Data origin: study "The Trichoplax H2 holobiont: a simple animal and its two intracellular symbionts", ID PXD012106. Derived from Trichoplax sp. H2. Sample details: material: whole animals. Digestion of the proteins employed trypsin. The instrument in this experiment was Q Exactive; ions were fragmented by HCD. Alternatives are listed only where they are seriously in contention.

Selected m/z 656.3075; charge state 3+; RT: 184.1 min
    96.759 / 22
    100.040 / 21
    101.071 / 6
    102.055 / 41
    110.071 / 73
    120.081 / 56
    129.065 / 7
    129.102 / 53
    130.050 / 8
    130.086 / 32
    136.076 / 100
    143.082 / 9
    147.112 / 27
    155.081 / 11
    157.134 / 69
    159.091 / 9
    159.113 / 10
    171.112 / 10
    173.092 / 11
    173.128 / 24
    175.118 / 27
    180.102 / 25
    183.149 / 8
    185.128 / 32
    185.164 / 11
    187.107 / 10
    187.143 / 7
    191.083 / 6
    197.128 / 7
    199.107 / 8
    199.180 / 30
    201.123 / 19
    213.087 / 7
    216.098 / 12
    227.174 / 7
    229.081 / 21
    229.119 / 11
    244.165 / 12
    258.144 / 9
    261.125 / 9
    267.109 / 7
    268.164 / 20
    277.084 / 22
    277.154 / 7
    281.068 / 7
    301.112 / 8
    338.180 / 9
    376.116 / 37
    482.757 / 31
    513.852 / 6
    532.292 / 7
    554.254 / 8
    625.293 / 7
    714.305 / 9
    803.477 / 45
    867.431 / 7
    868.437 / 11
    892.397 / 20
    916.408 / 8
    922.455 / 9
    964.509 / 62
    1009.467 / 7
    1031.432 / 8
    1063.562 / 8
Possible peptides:
* [Acetyl]-GEM[Oxidation]ANDVEVPTFKGEGTK: 0.90
Monoisotopic mass: 1965.8990 Da
Precursor error: +0.9 ppm
Intensity explained: 32%
Cleavages seen: 6 of 17
Protein: SCP2 domain-containing protein (TRIADDRAFT_59382, B3S4X5)
Order not fixed by the main ion series: A4-E8, P10-T17
Matched peaks:
    96.759 / 22 "?"
    100.040 / 21 "b1"
    101.071 / 6 "?"
    102.055 / 41 "imm(E)"
    110.071 / 73 "?"
    120.081 / 56 "imm(F)"
    129.065 / 7 "?"
    129.102 / 53 "y1-H2O"
    130.050 / 8 "?"
    130.086 / 32 "y1-NH3"
    136.076 / 100 "?"
    143.082 / 9 "?"
    147.112 / 27 "y1"
    155.081 / 11 "?"
    157.134 / 69 "?"
    159.091 / 9 "?"
    159.113 / 10 "?"
    171.112 / 10 "?"
    173.092 / 11 "?"
    173.128 / 24 "?"
    175.118 / 27 "?"
    180.102 / 25 "?"
    183.149 / 8 "?"
    185.128 / 32 "?"
    185.164 / 11 "?"
    187.107 / 10 "?"
    187.143 / 7 "?"
    191.083 / 6 "?"
    197.128 / 7 "?"
    199.107 / 8 "?"
    199.180 / 30 "?"
    201.123 / 19 "?"
    213.087 / 7 "?"
    216.098 / 12 "?"
    227.174 / 7 "?"
    229.081 / 21 "b2"
    229.119 / 11 "?"
    244.165 / 12 "?"
    258.144 / 9 "?"
    261.125 / 9 "?"
    267.109 / 7 "?"
    268.164 / 20 "?"
    277.084 / 22 "?"
    277.154 / 7 "?"
    281.068 / 7 "?"
    301.112 / 8 "internal AND"
    338.180 / 9 "?"
    376.116 / 37 "b3"
    482.757 / 31 "y9 2+"
    513.852 / 6 "?"
    532.292 / 7 "y10 2+"
    554.254 / 8 "?"
    625.293 / 7 "?"
    714.305 / 9 "?"
    803.477 / 45 "?"
    867.431 / 7 "?"
    868.437 / 11 "?"
    892.397 / 20 "?"
    916.408 / 8 "?"
    922.455 / 9 "?"
    964.509 / 62 "y9"
    1009.467 / 7 "?"
    1031.432 / 8 "?"
    1063.562 / 8 "?"